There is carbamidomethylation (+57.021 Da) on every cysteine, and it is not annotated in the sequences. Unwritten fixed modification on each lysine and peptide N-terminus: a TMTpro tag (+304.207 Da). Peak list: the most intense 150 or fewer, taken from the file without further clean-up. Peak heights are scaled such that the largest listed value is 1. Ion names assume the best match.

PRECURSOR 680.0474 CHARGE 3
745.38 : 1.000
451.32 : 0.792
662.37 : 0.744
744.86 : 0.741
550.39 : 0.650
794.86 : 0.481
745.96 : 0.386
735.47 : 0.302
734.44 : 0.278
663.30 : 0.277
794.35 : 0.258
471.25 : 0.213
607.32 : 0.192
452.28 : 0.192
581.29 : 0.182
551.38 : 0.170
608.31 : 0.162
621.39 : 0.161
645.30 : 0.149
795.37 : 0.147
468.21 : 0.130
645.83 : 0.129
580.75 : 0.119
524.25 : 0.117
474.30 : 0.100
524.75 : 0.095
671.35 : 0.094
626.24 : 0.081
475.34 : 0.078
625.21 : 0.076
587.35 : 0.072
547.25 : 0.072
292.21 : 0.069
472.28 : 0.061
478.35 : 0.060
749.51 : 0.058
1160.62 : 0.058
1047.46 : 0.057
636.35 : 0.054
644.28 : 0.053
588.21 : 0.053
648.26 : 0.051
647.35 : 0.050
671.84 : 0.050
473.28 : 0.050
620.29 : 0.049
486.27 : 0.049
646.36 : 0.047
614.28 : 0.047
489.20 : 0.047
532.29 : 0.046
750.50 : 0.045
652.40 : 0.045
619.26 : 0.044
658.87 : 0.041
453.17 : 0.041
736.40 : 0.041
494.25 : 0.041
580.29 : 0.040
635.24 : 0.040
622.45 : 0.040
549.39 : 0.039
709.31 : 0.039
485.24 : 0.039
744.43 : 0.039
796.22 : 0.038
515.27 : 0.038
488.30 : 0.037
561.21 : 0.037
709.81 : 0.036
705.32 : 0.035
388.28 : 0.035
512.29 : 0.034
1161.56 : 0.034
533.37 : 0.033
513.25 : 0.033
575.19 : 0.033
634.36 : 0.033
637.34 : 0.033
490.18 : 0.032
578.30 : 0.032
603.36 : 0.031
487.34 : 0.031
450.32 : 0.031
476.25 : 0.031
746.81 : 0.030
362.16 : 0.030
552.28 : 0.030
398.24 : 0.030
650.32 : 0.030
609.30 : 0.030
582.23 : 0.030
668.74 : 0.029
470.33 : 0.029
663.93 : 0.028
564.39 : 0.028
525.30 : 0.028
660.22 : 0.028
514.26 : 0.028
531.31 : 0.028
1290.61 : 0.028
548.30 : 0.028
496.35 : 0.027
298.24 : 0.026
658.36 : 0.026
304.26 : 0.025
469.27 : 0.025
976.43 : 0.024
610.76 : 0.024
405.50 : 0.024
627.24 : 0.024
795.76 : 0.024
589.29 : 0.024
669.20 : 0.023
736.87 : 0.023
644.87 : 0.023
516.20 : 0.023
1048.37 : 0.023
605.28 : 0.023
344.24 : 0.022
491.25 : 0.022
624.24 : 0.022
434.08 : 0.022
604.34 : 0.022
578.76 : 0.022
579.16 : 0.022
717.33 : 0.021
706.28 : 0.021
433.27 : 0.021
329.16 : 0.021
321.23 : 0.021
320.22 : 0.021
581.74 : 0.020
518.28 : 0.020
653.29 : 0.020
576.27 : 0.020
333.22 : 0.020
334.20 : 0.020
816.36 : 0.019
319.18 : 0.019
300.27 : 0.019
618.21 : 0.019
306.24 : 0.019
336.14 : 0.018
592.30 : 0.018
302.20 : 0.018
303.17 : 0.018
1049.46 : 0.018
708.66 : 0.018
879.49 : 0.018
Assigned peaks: y1 = 451.32 | y1 M+1 = 452.28 | b7^2 = 524.25 | y2 = 550.39 | y2 M+1 = 551.38 | b8^2 = 581.29 | y3 = 621.39 | y3 M+1 = 622.45 | b9^2 = 645.30 | b3 = 647.35 | b11^2 = 745.38 | y4 = 749.51 | b12^2 = 794.86 | b6 = 976.43 | b7 = 1047.46 | b7 M+1 = 1048.37 | b8 = 1160.62 | b8 M+1 = 1161.56
Possible peptides:
1. QVDEEAALEQAVK [near certain, 99%]
Molecular formula: C76[13C]14H150N18[15N]4O30
Matched intensity: 34%
Order not fixed by the main ion series: Q1-D3, E4-A6

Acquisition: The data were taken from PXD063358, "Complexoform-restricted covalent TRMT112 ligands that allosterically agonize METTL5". Sample species: Homo sapiens. Conditions of this sample: strain: Ramos; material: cells; extract: streptavidin enrichment of probe-labelled proteins (protein-directed ABPP); method: TMT multiplex, MS3, Orbitrap; multiplexed conditions: DMSO or competitors FWG-1A, FWG-1B, FWG-2A, FWG-2B (50 µM, 3 h) followed by alkyne probes FWG-3A, FWG-3B, FWG-4A, FWG-4B (10 µM, 1 h); fraction: 04. Protein digestion was performed with trypsin. Fragmentation | CID. Fragment tolerance: 0.5 m/z.